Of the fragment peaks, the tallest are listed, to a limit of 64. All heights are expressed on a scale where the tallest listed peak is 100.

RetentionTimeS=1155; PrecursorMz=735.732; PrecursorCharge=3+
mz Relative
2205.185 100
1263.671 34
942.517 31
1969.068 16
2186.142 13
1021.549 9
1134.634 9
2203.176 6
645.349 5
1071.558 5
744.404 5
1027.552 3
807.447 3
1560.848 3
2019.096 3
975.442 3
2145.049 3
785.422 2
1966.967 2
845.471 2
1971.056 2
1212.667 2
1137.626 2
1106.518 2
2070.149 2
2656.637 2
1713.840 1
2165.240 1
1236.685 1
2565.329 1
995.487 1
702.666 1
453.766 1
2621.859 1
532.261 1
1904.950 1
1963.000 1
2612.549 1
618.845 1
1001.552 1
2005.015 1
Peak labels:
b8++ 453.766
y4 532.261
y5 645.349
b7 807.447
y7 845.471
y8 942.517
b9 1021.549
y9 1071.558
b10 1134.634
b11 1263.671
b14 1560.848
y17 1969.068
parent 2205.185
Assignment: HVPRAVFVDLEPTVIDEIR, 0.99
Modifications: none
Theoretical neutral mass: 2204.1954 Da
Matched intensity: 77%
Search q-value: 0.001
From protein: Tubulin alpha-4A chain (Tuba4a, Q5XIF6)
Precursor neutral mass: 2204.174 Da

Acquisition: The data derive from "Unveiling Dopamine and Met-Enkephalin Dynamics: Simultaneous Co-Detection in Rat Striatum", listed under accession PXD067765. Sample: Rattus norvegicus. These peptides were analyzed without prior protease digestion. Instrument for these spectra: timsTOF Pro 2.